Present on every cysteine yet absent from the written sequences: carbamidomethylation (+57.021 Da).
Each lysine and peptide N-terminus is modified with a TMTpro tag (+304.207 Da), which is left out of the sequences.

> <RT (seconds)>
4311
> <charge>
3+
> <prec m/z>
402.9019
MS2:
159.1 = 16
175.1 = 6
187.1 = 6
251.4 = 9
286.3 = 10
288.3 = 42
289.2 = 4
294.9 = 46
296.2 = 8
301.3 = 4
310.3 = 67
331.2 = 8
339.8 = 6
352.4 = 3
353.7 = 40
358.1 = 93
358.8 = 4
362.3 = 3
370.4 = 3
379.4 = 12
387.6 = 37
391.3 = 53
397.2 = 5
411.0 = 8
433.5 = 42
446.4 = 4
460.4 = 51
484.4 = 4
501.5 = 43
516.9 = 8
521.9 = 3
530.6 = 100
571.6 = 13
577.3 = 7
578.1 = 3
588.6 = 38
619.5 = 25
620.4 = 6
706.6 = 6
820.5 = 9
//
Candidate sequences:
1) GAWSNVLR 99%
Cleavages seen: 7 of 7 | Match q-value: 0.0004 | Observed mass: 1205.684 Da | Residues whose order the peaks leave open: none
Interpreted peaks: 175.1 is y1, 288.3 is y2, 387.6 is y3, 501.5 is y4, 251.4 is y4 2+, 588.6 is y5, 294.9 is y5 2+, 362.3 is b1, 433.5 is b2, 619.5 is b3, 706.6 is b4, 353.7 is b4 2+, 820.5 is b5, 411.0 is b5 2+, 460.4 is b6 2+, 516.9 is b7 2+, 370.4 is y3-NH3, 571.6 is y5-NH3, 397.2 is parent-H2O 3+, 159.1 is imm. W, 620.4 is b3 isotope

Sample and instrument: Sample species: Mus musculus. Proteins were cut into peptides with trypsin. Mass spectrometer Orbitrap Eclipse, fragmentation CID. Fragment masses are of low resolution, good to about 0.5 m/z.